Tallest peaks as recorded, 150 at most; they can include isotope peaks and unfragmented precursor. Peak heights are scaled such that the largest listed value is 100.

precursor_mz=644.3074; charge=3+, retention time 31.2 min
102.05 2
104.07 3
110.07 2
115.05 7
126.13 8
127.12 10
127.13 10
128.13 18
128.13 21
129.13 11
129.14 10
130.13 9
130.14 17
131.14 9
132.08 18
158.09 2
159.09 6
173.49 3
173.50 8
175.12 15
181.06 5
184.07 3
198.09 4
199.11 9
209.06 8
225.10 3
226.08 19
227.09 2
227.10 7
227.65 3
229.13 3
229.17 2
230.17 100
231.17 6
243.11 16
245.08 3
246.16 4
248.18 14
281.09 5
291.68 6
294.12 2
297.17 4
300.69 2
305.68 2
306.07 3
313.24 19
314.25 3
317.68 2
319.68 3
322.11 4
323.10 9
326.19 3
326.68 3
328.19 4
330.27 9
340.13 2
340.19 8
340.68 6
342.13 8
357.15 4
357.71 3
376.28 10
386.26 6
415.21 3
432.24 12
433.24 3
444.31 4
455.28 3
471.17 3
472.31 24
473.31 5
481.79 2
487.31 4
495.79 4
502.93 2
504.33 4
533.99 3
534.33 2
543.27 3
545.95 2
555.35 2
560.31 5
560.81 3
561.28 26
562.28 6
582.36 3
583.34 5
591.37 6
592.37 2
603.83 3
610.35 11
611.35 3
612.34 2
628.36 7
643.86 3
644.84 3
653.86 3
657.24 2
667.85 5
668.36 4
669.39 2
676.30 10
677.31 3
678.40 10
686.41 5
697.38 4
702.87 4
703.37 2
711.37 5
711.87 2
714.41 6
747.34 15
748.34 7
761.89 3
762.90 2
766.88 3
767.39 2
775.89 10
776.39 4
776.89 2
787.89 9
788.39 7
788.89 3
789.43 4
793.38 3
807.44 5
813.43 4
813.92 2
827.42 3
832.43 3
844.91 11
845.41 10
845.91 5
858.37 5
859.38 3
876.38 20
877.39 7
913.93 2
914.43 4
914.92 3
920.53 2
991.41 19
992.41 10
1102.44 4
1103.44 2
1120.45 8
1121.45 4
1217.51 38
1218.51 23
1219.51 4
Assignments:
175.12: y1 +R
246.16: y2 +A
432.24: y3 +W
561.28: y4 +E
676.30: y5 +D
747.34: y6 +A
876.38: y7 +E
991.41: y8 +D
1120.45: y9 +E
1217.51: y10 +P
787.89: y11^2 +K(tmt)
844.91: y12^2 +N
243.11: b2 +NQ
357.15: b3 +N
714.41: b4 +K(tmt)
357.71: b4^2
158.09: y1-NH3
229.13: y2-NH3
415.21: y3-NH3
543.27: y4-H2O
858.37: y7-H2O
1102.44: y9-H2O
225.10: b2-H2O
226.08: b2-NH3
340.13: b3-NH3
686.41: a4
342.13: PED internal
471.17: PEDE internal
657.24: PEDEAD internal
102.05: E immonium
159.09: W immonium
230.17: cleaved tag
126.13: reporter
127.12: reporter
127.13: reporter
128.13: reporter
128.13: reporter
129.13: reporter
129.14: reporter
130.13: reporter
130.14: reporter
131.14: reporter
227.09: b2-NH3 13C
231.17: cleaved tag 13C
433.24: y3 13C
562.28: y4 13C
677.31: y5 13C
748.34: y6 13C
788.39: y11^2 13C
788.89: y11^2 13C2
845.41: y12^2 13C
845.91: y12^2 13C2
859.38: y7-H2O 13C
877.39: y7 13C
992.41: y8 13C
1103.44: y9-H2O 13C
1121.45: y9 13C
1218.51: y10 13C
1219.51: y10 13C2
Interpretation: NQNK(tmt)PEDEADEWAR 99%
Theoretical neutral mass: 1929.9020 Da; Intensity explained: 59%; Backbone bonds with an ion: 12 of 13; Order taken from the database: N1-Q2

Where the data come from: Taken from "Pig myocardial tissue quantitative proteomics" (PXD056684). Sample source (organism): Sus scrofa domesticus. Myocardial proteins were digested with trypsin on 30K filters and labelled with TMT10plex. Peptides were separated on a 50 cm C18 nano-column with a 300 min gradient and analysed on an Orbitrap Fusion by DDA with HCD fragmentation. Conditions of this sample: strain: Large White; material: myocardial tissue. Peptides were produced with trypsin as the protease. Acquired on Orbitrap Fusion with HCD.